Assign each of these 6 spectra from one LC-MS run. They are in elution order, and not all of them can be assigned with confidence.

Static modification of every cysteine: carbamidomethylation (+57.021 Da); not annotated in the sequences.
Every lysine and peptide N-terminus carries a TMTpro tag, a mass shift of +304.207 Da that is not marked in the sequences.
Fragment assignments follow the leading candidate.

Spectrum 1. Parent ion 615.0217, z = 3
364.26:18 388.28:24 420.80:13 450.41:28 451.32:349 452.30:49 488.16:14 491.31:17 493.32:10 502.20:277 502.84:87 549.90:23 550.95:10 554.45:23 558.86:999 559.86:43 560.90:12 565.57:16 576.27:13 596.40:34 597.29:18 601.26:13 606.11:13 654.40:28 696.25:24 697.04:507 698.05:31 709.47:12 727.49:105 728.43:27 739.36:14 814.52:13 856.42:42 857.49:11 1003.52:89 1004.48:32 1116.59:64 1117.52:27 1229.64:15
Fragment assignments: b(7)++ (558.86); b(9)++ (697.04); y(1) (451.32); b(6)++ (502.20); y(3) (727.49); b(6) (1003.52); b(7) (1116.59); y(1) isotope (452.30); b(5) (856.42); y(2)-H2O (596.40); b(6) isotope (1004.48); b(3) (654.40); y(3) isotope (728.43); b(7) isotope (1117.52); b(7)-H2O++ (549.90); b(2) (491.31); b(8) (1229.64); b(5) isotope (857.49)
Candidate: SVYSDFLLYK (0.99)
Intensity explained: 86%; Bonds covered: 7 of 9; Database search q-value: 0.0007; Protein: Cathepsin B (CTSB, P07858)

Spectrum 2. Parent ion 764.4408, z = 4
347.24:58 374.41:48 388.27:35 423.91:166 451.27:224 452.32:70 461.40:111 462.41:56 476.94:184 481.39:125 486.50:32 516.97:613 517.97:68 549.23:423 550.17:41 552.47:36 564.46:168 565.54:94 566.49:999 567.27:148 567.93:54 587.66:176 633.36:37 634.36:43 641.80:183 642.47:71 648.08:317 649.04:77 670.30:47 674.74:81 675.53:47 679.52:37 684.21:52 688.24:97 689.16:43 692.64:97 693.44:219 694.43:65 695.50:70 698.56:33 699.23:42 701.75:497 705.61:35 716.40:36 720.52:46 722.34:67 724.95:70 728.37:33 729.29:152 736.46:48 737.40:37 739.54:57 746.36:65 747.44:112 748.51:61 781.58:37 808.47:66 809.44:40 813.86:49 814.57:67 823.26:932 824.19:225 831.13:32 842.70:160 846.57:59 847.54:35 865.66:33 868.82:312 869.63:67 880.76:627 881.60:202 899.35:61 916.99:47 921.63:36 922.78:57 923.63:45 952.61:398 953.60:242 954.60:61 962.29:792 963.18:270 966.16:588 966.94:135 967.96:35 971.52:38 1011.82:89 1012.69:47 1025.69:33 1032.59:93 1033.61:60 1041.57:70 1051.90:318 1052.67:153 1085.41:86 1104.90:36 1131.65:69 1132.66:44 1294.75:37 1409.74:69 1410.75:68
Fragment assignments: b(8)++ (566.49); y(8)++ (823.26); y(10)++ (962.29); y(9)++ (880.76); b(7)++ (516.97); y(5) (952.61); b(13)++ (1051.90); b(9)++ (648.08); y(5) isotope (953.60); y(1) (451.27); y(5)++ (476.94); y(10)+++ (641.80); y(9)+++ (587.66); y(2) (564.46); b(5)++ (423.91); b(6)++ (481.39); b(4) (747.44); y(3) or y(12)-H2O+++ (692.64); b(7) (1032.59); y(11)++ (1011.82); y(1) isotope (452.32); b(8) (1131.65); b(10) (1409.74); b(10) isotope (1410.75); b(4) isotope (748.51); b(7) isotope (1033.61); b(5) (846.57); b(8) isotope (1132.66); b(3) (634.36); b(9) (1294.75); b(5) isotope (847.54)
Candidate: VTELVDAVYDPYKPYQLK with an M+1 precursor (0.99)
Intensity explained: 54%; Bonds covered: 11 of 17; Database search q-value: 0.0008; Protein: Conserved oligomeric Golgi complex subunit 7 (COG7, P83436)

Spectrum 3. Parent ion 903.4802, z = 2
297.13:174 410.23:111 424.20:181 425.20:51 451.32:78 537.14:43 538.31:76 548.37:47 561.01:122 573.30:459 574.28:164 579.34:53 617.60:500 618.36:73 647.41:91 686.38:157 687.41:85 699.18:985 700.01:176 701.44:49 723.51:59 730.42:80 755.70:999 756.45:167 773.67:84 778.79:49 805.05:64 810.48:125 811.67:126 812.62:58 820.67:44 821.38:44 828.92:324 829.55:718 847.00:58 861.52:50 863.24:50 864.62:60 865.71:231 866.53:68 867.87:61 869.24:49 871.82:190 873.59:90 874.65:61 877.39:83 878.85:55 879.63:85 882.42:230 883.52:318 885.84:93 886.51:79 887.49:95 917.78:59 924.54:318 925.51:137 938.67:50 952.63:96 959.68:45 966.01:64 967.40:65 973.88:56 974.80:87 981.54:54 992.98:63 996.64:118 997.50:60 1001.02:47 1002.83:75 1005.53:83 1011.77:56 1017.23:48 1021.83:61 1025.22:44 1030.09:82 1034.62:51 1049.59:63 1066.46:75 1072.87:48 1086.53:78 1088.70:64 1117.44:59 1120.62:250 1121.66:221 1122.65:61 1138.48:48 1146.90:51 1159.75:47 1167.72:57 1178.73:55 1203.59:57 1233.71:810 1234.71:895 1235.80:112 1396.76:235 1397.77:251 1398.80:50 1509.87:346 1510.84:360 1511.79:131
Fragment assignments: b(9) (1233.71); y(4) (573.30); b(11) isotope (1510.84); b(11) (1509.87); b(6) (924.54); y(12)-NH3 (1397.77); b(8) (1120.62); b(10) (1396.76); y(7) (882.42); b(8) isotope (1121.66); y(2) (297.13); y(4) isotope (574.28); y(5) (686.38); b(6) isotope (925.51); b(5) (810.48); y(8) (996.64); y(3) (410.23); b(4) (647.41); y(5) isotope (687.41); y(8) isotope (997.50); y(12)-NH3 isotope (1398.80)
Candidate: SAAIYNPVIYIM(+15.99)M (0.85); SAAIYNPVIYIMM(+15.99) (0.15)
The doubt is over which residue is modified.
Intensity explained: 32%; Bonds covered: 7 of 12; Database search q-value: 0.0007; Protein: Rhodopsin (RHO, P08100)

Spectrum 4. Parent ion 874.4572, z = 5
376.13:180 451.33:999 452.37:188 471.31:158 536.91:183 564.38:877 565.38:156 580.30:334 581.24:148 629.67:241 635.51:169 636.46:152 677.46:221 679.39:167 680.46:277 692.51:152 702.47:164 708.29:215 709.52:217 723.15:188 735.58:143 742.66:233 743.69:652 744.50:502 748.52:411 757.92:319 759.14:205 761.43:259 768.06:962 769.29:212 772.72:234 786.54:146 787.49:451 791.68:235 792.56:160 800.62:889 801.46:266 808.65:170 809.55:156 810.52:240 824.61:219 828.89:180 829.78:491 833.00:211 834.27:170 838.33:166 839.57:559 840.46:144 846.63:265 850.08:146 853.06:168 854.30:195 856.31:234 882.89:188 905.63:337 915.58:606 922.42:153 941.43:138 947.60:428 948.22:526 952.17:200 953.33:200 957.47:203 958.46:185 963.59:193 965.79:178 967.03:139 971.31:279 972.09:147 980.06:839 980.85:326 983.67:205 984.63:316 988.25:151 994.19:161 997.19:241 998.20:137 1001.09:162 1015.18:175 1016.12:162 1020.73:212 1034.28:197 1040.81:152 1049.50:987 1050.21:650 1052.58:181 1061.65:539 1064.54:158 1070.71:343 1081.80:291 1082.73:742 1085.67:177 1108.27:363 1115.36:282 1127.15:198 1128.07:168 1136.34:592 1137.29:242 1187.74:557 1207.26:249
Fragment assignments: y(1) (451.33); y(2) (564.38); b(20)++ (1136.34); b(19)-H2O++ (1061.65); b(5) (787.49); b(19)++ (1070.71); y(5) (905.63); y(18)++ (1115.36); b(18)++ (997.19); y(3) (677.46); y(1) isotope (452.37); b(1) (376.13); y(2) isotope (565.38); b(7) (941.43)
Candidate: APISNPGMSEAGNFGGNSFMPANGLTVAQNQVLN(+0.98)LIK (0.50); APISNPGMSEAGNFGGNSFMPAN(+0.98)GLTVAQNQVLNLIK (0.30); APISNPGMSEAGNFGGNSFMPANGLTVAQN(+0.98)QVLNLIK (0.05); anything else (0.15)
Protein: Replication protein A 32 kDa subunit (RPA2, P15927)

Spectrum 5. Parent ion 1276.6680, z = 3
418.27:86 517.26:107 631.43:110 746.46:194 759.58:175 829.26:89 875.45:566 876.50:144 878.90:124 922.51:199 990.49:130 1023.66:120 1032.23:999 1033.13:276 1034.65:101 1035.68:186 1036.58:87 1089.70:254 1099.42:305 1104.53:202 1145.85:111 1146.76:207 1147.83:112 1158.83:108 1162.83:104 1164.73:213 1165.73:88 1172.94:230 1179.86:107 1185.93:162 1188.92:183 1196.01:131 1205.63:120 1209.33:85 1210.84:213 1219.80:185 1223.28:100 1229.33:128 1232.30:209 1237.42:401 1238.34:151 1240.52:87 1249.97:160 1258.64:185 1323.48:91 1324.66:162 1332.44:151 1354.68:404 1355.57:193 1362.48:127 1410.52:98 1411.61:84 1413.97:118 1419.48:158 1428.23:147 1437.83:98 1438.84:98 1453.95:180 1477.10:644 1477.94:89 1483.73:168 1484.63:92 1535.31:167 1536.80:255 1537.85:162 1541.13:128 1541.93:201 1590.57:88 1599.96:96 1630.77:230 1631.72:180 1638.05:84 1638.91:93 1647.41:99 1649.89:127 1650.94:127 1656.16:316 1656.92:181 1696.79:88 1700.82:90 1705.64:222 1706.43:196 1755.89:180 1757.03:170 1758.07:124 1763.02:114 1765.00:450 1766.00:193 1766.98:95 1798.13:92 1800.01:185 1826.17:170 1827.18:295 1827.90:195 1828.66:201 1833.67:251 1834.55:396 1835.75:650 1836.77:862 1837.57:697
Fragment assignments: y(14)++ (1032.23); b(19)++ (1477.10); y(7) (875.45); b(12) (1765.00); y(11) (1354.68); b(15)++ (1237.42); b(22)++ or y(24)++ (1656.16); b(13)++ (1099.42); b(25)++ (1827.18); b(10) (1536.80); y(15)++ (1089.70); y(13) (1630.77); b(14)++ (1172.94); y(25)++ (1705.64); b(7) (1164.73); y(9) (1104.53); b(5) (922.51); y(6) (746.46); b(12) isotope (1766.00); y(11) isotope (1355.57); b(6) (1035.68); y(13) isotope (1631.72); b(4) (759.58); y(12) (1483.73); b(10) isotope (1537.85); b(8) (1324.66); b(18)++ (1419.48); y(19)++ (1332.44); y(7) isotope (876.50); y(8) (990.49); b(17)++ (1362.48); b(11) (1649.89); b(11) isotope (1650.94); b(24)++ (1763.02); b(3) (631.43); y(4) (517.26); b(9) isotope (1438.84); b(9) (1437.83); y(12) isotope (1484.63); b(7) isotope (1165.73); b(6) isotope (1036.58); b(1) (418.27)
Candidate: LVNQYLECLVLDKFESYNDETQLTQR with an M+1 precursor (0.98)
Intensity explained: 49%; Bonds covered: 21 of 25; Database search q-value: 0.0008; Protein: Retinal-specific phospholipid-transporting ATPase ABCA4 (ABCA4, P78363)

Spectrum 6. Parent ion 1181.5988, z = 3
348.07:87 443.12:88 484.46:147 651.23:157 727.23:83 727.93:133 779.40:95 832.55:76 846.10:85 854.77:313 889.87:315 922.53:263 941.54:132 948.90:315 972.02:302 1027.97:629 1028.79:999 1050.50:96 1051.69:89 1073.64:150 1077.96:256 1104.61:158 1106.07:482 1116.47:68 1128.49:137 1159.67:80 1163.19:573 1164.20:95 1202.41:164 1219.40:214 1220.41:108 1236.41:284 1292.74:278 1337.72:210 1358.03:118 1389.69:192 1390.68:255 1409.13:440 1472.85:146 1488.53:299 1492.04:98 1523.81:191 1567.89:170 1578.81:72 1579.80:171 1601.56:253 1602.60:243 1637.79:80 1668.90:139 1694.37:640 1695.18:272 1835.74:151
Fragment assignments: b(29)++ (1694.37); b(17)++ (1027.97); b(19)++ (1106.07); b(24)++ (1409.13); b(15)++ (889.87); y(13) (1488.53); b(21)++ (1236.41); b(6) (922.53); b(18)++ (1077.96); y(14) (1601.56); y(14) isotope (1602.60); y(10) (1219.40); y(12) (1389.69); y(10)-NH3 (1202.41); y(16) (1835.74); b(23)++ (1358.03); y(10) isotope (1220.41); b(8) (1050.50); y(6) (727.23); b(28)++ (1637.79); b(13) (1578.81)
Candidate: FQSAAIGALQEASEAYLVGLFEDTNLCAIH (0.90)
Intensity explained: 46%; Bonds covered: 15 of 29; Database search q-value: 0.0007; Protein: Histone H3.3 (H3-3A, P84243)

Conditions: The sample comes from Homo sapiens. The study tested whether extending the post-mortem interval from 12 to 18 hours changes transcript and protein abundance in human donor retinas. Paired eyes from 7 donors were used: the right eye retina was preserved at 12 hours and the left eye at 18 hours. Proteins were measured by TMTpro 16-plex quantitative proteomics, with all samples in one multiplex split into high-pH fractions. The sample: material: retina (macular punch inferior to fovea); mixed in multiplex: post-mortem interval 12 h and 18 h, 7 donors; fraction: high pH fraction 32% acetonitrile. The digesting enzyme was trypsin. Instrument used: Orbitrap Eclipse. Fragmentation used: CID. MS2 resolution: low (0.5 m/z tolerance).